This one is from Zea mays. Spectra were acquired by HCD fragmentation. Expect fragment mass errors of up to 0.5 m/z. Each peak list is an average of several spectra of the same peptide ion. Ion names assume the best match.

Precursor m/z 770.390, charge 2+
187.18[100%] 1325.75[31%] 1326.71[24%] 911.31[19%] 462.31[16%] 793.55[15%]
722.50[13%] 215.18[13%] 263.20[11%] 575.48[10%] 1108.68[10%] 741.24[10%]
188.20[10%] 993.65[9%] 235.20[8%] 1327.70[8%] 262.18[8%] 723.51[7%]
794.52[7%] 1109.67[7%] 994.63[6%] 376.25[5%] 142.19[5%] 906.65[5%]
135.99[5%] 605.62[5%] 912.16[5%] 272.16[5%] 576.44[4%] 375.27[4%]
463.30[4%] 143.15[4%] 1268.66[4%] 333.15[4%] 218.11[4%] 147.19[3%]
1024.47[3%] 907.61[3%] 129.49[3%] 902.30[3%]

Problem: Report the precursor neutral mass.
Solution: The calculation (m/z − 1.00728) × 2 returns 1538.765 Da.

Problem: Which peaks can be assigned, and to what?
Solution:
- 147.19: y1
- 262.18: y2
- 375.27: y3
- 462.31: y4
- 575.48: y5
- 722.50: y6
- 793.55: y7
- 906.65: y8
- 993.65: y9
- 1108.68: y10
- 1268.66: y11
- 1325.75: y12
- 215.18: b2
- 272.16: b3
- 187.18: a2
- 463.30: y4 M+1
- 576.44: y5 M+1
- 723.51: y6 M+1
- 794.52: y7 M+1
- 907.61: y8 M+1
- 994.63: y9 M+1
- 1109.67: y10 M+1
- 1326.71: y12 M+1

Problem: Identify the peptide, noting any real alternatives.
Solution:
#1 TIGC(+57.02)DSLAFLSLDK (99%)

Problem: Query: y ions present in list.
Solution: y1, y2, y3, y4, y5, y6, y7, y8, y9, y10, y11 and y12.

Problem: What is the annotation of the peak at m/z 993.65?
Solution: Assignment for m/z 993.65: y9, i.e. the last 9 residues (SLAFLSLDK), charge 1+.